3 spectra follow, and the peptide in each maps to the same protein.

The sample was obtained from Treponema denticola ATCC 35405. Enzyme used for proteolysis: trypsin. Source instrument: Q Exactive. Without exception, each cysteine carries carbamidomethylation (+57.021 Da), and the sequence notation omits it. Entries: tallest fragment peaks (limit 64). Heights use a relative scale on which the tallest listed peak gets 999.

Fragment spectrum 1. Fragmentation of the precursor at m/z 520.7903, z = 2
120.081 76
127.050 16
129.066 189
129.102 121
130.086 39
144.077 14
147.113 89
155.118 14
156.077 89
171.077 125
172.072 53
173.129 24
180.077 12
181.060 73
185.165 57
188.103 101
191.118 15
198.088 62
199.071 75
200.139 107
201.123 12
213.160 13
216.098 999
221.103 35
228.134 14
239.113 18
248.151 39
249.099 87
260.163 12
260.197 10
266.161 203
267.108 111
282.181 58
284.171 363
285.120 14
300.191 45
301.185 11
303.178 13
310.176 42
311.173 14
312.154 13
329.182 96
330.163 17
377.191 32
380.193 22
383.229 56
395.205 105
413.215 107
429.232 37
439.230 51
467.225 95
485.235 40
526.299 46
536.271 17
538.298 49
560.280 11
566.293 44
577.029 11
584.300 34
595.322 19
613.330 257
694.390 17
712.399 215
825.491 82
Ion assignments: 147.113 y1 +K, 284.171 y2 +H, 413.215 y3 +E, 526.299 y4 +I, 613.330 y5 +S, 712.399 y6 +V, 216.098 b2 +TN, 329.182 b3 +I, 129.102 y1-H2O, 130.086 y1-NH3, 266.161 y2-H2O, 395.205 y3-H2O, 595.322 y5-H2O, 694.390 y6-H2O, 198.088 b2-H2O, 199.071 b2-NH3, 311.173 b3-H2O, 312.154 b3-NH3, 188.103 a2, 301.185 a3, 173.129 internal SI-CO, 185.165 internal IV-CO, 200.139 internal NI-CO, 201.123 internal SI, 213.160 internal IV, 228.134 internal NI, 239.113 internal EH-CO, 249.099 internal EH-H2O, 267.108 internal EH, 282.181 internal IVS-H2O, 300.191 internal IVS, 330.163 internal SIE, 380.193 internal IEH, 429.232 internal VSIE, 467.225 internal SIEH
Best hit: TNIVSIEHK
Probability: 99%
Next best: none close

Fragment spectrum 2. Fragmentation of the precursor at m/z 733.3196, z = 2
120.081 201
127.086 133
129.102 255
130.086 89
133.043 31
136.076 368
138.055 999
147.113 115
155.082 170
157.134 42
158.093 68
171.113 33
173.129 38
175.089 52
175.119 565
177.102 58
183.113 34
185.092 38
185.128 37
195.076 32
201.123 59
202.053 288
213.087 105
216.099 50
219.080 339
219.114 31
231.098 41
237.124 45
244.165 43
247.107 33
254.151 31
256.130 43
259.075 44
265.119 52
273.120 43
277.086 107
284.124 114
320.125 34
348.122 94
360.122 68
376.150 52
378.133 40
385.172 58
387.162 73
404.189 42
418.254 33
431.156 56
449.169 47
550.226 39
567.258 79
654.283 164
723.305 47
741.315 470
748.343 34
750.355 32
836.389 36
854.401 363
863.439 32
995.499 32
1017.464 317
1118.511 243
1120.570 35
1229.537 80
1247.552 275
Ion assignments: 175.119 y1 +R, 404.189 y3 +ND, 654.283 y5 +SY, 741.315 y6 +S, 854.401 y7 +L, 1017.464 y8 +Y, 1118.511 y9 +T, 1247.552 y10 +E, 219.080 b2 +AM(ox), 348.122 b3 +E, 449.169 b4 +T, 158.093 y1-NH3, 273.120 y2-NH3, 387.162 y3-NH3, 550.226 y4-NH3, 723.305 y6-H2O, 836.389 y7-H2O, 1229.537 y10-H2O, 155.082 b2-CH4SO, 284.124 b3-CH4SO, 385.172 b4-CH4SO, 431.156 b4-H2O, 320.125 a3, 173.129 internal LS-CO, 183.113 internal LS-H2O, 201.123 internal LS, 213.087 internal ET-H2O, 231.098 internal ET, 237.124 internal TY-CO, 247.107 internal TY-H2O, 259.075 internal M(ox)E-H2O, 265.119 internal TY, 277.086 internal M(ox)E, 360.122 internal M(ox)ET-H2O, 378.133 internal M(ox)ET, 136.076 imm Y
Best hit: AM(ox)ETYLSSYNDR
Probability: 99%
Next best: none close

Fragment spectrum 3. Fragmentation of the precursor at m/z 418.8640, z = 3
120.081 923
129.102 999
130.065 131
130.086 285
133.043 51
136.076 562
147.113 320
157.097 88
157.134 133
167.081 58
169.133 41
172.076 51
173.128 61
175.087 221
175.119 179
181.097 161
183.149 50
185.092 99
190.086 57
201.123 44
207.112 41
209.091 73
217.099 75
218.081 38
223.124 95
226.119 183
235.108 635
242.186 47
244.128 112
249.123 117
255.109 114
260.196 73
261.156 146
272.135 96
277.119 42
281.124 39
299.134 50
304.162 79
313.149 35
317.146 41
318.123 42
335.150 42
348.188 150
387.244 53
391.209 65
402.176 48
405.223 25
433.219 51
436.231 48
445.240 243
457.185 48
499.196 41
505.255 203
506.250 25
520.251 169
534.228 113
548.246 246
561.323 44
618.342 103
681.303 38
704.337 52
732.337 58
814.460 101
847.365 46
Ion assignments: 147.113 y1 +K, 261.156 y2 +N, 348.188 y3 +S, 445.240 y4 +P, 223.124 y4++, 534.228 b4, 681.303 b5 +F, 129.102 y1-H2O, 130.086 y1-NH3, 244.128 y2-NH3, 235.108 a2, 281.124 internal PSN-H2O, 299.134 internal PSN, 433.219 internal RFE, 548.246 internal DRFE, 120.081 imm F
Best hit: DFDRFEPSNK
Probability: 99%
Next best: none close

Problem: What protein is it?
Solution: Uncharacterized protein (TDE_1642, Q73M67).

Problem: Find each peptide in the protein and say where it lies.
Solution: TNIVSIEHK (68-76), AMETYLSSYNDR (97-108), DFDRFEPSNK (210-219).

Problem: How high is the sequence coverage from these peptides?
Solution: The sequence coverage is 31 of 238 residues, equal to 13%.